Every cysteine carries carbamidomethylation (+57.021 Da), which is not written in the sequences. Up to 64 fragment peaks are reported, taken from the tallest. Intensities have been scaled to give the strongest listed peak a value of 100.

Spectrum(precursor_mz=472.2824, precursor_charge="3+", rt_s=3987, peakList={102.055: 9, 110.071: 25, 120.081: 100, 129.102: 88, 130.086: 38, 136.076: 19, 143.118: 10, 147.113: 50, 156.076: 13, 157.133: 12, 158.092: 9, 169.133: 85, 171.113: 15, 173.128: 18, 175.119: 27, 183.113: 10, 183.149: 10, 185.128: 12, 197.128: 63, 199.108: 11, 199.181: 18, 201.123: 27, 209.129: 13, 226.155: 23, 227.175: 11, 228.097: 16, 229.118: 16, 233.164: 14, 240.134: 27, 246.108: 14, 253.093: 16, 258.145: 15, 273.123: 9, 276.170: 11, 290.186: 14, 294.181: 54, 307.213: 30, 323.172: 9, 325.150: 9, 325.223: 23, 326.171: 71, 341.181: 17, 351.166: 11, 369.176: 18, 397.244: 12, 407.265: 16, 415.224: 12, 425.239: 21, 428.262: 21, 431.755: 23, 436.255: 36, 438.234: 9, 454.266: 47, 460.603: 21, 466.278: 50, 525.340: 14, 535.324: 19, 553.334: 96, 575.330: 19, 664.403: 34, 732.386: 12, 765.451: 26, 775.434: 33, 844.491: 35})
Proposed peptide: KPVEVPTGSLIFK
Estimated confidence: confident, 99%
Other possibilities: none
Mods: none; Elemental formula: C67H111N15O18; Backbone bonds with an ion: 9 of 12; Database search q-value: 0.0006; Taxon: Brugia malayi; Neutral mass: 1413.825 Da
What each peak is:
102.055,immonium E
120.081,immonium F
129.102,y1-H2O+
130.086,y1-NH3+
147.113,y1+
169.133,int PV-CO
171.113,int PT-CO
173.128,int SL-CO
183.113,int SL-H2O
197.128,int PV
199.108,int PT
199.181,int LI-CO
201.123,int SL
209.129,b2-NH3+
226.155,b2+
227.175,int LI
228.097,int TGS-H2O
229.118,int VE
240.134,int GSL-H2O
246.108,int TGS
258.145,int GSL
276.170,y2-H2O+
294.181,y2+
307.213,b3-H2O+
325.223,b3+
326.171,int PVE
407.265,y3+
425.239,int PVEV
431.755,y8++
436.255,b4-H2O+
454.266,b4+
466.278,precursor-H2O+++
525.340,a5+
535.324,b5-H2O+
553.334,b5+
664.403,y6+
765.451,y7+
844.491,y8-H2O+

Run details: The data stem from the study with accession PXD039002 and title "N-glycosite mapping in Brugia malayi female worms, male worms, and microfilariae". In terms of species, the sample is from Brugia malayi. The sample: material: microfilariae; time: microfilariae; treatment: PNGase F deglycosylation in 18O water; extract: total tryptic peptides (no enrichment). Enzymatic digestion was performed using trypsin. The instrument was Q Exactive, and the fragmentation method was HCD.